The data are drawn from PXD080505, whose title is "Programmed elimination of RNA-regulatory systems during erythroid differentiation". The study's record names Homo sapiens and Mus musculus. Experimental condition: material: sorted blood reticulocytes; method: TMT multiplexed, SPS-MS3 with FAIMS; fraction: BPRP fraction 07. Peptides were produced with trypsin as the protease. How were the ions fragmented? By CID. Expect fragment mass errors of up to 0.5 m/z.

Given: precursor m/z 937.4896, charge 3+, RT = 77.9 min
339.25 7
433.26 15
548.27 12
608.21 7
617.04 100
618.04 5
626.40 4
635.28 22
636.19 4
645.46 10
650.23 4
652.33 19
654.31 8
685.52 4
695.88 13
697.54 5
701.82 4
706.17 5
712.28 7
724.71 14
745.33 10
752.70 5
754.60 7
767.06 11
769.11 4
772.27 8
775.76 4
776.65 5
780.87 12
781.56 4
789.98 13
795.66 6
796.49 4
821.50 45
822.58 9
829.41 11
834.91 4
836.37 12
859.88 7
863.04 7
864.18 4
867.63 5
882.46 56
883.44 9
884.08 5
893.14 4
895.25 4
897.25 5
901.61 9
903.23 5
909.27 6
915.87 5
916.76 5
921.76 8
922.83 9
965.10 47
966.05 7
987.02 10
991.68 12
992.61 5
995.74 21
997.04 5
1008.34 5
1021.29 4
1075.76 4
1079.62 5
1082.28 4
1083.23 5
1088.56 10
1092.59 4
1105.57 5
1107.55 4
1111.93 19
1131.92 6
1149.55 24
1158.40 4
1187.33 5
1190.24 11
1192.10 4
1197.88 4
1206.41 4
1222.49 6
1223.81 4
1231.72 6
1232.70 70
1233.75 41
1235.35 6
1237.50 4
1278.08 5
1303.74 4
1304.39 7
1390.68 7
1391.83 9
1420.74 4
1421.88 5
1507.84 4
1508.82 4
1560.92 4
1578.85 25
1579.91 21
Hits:
1) THSGLTDGIPLQSISAPGSGIWSDGK(tmt): 0.99
Mods: a TMT 6/10/11-plex tag on K26
Calculated monoisotopic mass: 2809.4449 Da
Mass error: +0.7 ppm
Cleavages seen: 11 of 25
Observed mass: 2809.447 Da
Order taken from the database: T1-D7, G8-I9, P10-L11, Q12-I14, P17-S19, G20-I21, G25-K26
Identified fragments: 433.26 (y2) | 548.27 (y3) | 617.04 (y10++) | 635.28 (y4) | 636.19 (y4 M+1) | 645.46 (b13-H2O++) | 652.33 (y11++) | 695.88 (y12++) | 712.28 (b7) | 745.33 (b15-H2O++) | 754.60 (b15++) | 780.87 (b16-H2O++) | 789.98 (b16++) | 821.50 (y5) | 822.58 (y5 M+1) | 829.41 (b17-H2O++) | 882.46 (b9) | 883.44 (b9 M+1) | 901.61 (b19-H2O++) | 965.10 (y17++) | 991.68 (y7) | 992.61 (y7 M+1) | 995.74 (b21++) | 1088.56 (b22++) | 1092.59 (b11) | 1232.70 (y10) | 1233.75 (y10 M+1) | 1303.74 (y11) | 1390.68 (y12) | 1420.74 (b14) | 1507.84 (b15) | 1508.82 (b15 M+1) | 1578.85 (b16) | 1579.91 (b16 M+1)